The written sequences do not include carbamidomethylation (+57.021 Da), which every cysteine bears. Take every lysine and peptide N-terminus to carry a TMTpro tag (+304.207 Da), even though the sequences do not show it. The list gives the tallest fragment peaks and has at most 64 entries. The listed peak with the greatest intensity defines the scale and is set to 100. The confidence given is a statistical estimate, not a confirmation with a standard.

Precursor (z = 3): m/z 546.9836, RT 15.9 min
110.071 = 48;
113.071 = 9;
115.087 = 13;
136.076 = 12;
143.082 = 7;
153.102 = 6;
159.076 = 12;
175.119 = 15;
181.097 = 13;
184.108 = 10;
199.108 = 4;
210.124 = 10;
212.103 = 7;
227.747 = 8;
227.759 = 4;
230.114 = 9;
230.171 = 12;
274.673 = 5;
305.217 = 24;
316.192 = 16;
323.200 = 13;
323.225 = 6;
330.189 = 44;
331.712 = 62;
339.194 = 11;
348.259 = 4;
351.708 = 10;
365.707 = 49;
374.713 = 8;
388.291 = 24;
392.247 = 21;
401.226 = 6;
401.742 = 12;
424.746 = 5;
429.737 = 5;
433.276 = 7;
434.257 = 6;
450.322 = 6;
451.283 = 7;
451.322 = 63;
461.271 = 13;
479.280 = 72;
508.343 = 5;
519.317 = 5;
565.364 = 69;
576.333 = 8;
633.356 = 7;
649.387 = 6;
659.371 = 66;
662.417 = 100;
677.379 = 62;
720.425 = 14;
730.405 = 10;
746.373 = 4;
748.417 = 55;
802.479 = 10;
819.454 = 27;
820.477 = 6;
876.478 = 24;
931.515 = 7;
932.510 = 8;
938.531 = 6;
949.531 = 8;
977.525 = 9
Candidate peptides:
  SSPTAAGTPNK, 99%
Modifications: only the fixed ones
Formula: C58[13C]14H121N15[15N]4O23
Calculated monoisotopic mass: 1637.9234 Da
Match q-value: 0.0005
Specificity: one end was not made by the enzyme
Residues whose order the peaks leave open: none
Annotation:
* 115.087 = int(AA-CO)
* 143.082 = int(AA)
* 159.076 = int(GT)
* 181.097 = int(PT-H2O)
* 184.108 = int(PN-CO)
* 199.108 = int(PT)
* 212.103 = int(PN)
* 230.114 = int(AGT)
* 274.673 = y2-NH3++
* 305.217 = intact tag
* 323.200 = y3-NH3++
* 331.712 = y3++
* 392.247 = b1
* 401.742 = y5-H2O++
* 451.283 = a2
* 451.322 = y1
* 461.271 = b2-H2O
* 479.280 = b2
* 565.364 = y2
* 576.333 = b3
* 649.387 = a4
* 659.371 = b4-H2O
* 662.417 = y3
* 677.379 = b4
* 720.425 = a5
* 730.405 = b5-H2O
* 748.417 = b5
* 802.479 = y5-H2O
* 819.454 = b6
* 876.478 = b7
* 949.531 = a8
* 977.525 = b8

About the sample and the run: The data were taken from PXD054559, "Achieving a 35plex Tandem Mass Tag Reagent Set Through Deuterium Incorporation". The specimen is from Homo sapiens. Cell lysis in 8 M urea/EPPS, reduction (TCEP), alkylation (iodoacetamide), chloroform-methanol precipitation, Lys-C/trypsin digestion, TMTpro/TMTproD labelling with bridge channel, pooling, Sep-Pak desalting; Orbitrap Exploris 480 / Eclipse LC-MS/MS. Sample conditions: material: cells. The proteins were cleaved with trypsin. The technique used to fragment the peptides was HCD.